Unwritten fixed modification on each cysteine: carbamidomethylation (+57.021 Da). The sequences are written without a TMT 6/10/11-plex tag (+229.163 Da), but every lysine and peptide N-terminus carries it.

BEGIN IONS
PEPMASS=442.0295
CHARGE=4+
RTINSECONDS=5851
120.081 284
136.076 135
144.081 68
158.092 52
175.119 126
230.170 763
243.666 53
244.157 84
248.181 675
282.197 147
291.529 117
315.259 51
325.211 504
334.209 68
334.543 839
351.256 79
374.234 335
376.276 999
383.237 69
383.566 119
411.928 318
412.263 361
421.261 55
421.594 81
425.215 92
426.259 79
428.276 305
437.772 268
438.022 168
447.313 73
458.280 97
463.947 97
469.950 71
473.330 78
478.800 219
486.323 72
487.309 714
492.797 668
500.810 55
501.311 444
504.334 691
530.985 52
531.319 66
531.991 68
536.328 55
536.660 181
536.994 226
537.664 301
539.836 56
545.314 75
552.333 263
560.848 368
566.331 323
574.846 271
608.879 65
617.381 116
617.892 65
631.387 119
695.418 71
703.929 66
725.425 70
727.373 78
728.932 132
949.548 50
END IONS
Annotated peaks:
* 120.081 = immonium F
* 230.170 = tag ion
* 244.157 = y2-NH3²⁺
* 291.529 = b3³⁺
* 334.543 = b4³⁺
* 374.234 = y4-NH3²⁺
* 376.276 = y1
* 383.566 = b5³⁺
* 421.261 = b6³⁺
* 421.594 = b6³⁺ isotope
* 428.276 = b3-NH3²⁺
* 437.772 = precursor-NH3⁴⁺
* 438.022 = precursor-NH3⁴⁺ isotope
* 463.947 = b7³⁺
* 486.323 = y2-H2O
* 487.309 = y2-NH3
* 492.797 = b4-NH3²⁺
* 501.311 = b4²⁺
* 504.334 = y2
* 566.331 = b5-NH3²⁺
* 574.846 = b5²⁺
* 631.387 = b6²⁺
* 695.418 = b7²⁺
Best candidate: KREEFIQK
Confidence: 95%
Chemical formula: C72[13C]12H140N17[15N]3O20
Precursor error: +1.3 ppm
Backbone bonds with an ion: 5 of 7
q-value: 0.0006
Taxon: Homo sapiens
Order not shown by the fragments: K1-E3

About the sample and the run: The sample originates from Homo sapiens. Recorded for this sample: material: lung tissue; clinical group: never-smoker lung adenocarcinoma without EGFR or ALK alteration; extract: tryptic peptides, high-pH reversed-phase fraction, global proteome; fraction: 10. Protein cleavage by trypsin. Data were collected with HCD fragmentation on Q Exactive.